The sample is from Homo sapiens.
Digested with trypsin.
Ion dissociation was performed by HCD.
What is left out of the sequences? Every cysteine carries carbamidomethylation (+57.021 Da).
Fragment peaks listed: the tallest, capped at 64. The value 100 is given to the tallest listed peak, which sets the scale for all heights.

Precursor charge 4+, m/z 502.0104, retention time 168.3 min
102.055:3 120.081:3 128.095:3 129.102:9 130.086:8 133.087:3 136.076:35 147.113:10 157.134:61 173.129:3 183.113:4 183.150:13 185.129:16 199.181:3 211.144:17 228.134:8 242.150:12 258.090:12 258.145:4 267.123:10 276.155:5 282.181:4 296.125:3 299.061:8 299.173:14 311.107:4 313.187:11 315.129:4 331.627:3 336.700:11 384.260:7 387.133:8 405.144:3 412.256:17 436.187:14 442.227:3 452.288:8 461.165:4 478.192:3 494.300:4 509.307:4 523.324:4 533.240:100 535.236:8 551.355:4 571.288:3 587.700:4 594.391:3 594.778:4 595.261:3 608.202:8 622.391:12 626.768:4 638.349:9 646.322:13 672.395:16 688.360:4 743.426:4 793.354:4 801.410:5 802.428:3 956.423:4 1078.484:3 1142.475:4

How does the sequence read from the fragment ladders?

The neutral mass calculated from the precursor m/z 502.0104 and charge 4+ is 2004.012 Da.

With water plus a proton (19.018) as the starting point, the y ladder from the C-terminus reads:
y1 147.113: +128.095 = K
y2 276.155: +129.042 = E
y3 436.187: +160.032 = C(+57.02)
y4 533.240: +97.053 = P
y5 646.322: +113.082 = L/I
y6 793.354: +147.032 = M(+15.99)
y7 956.423: +163.069 = Y
Remaining mass between the last y ion and MH+: 1048.60 = a gap, not read here

b ladder as read from the N-terminus, with a proton (1.007) as the base:
b2 185.129: +184.122 = perhaps A + L/I (order unknown)
b3 242.150: +57.021 = G
b4 313.187: +71.037 = A
b5 412.256: +99.069 = V
b6 509.307: +97.051 = P
b7 622.391: +113.084 = L/I

b 622.391 plus y 956.423 differs from the neutral mass plus two protons by 427.21 = a gap, not read here

What the steps support is (184.122 Da)GAVPL(427.21 Da)YM(ox)LPCEK; they leave the rest open. I and L are not distinguished.

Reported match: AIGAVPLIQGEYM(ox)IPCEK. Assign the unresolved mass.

Gap 184.122 -> AI (184.121)
Gap 427.21 -> IQGE (427.207)
The peptide's calculated mass is 2004.006 Da.

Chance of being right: 0.99
Ions assigned:
y1	147.113
y2	276.155
y3	436.187
y4	533.240
y4++	267.123
y5	646.322
y6	793.354
y7	956.423
b2	185.129
b3	242.150
b4	313.187
b5	412.256
b6	509.307
b7	622.391
y1-H2O	129.102
y1-NH3	130.086
y2-H2O	258.145
y9-CH4SO	1078.484
y10-H2O++	626.768
a2	157.134
a5	384.260
internal-PL-CO	183.150
internal-PL	211.144
internal-GAV	228.134
internal-PC	258.090
internal-IQG	299.173
internal-YM(ox)	311.107
internal-QGE	315.129
internal-PCE	387.133
internal-PLIQ	452.288
internal-QGEY	478.192
internal-PLIQGE	638.349
immonium E	102.055
immonium Y	136.076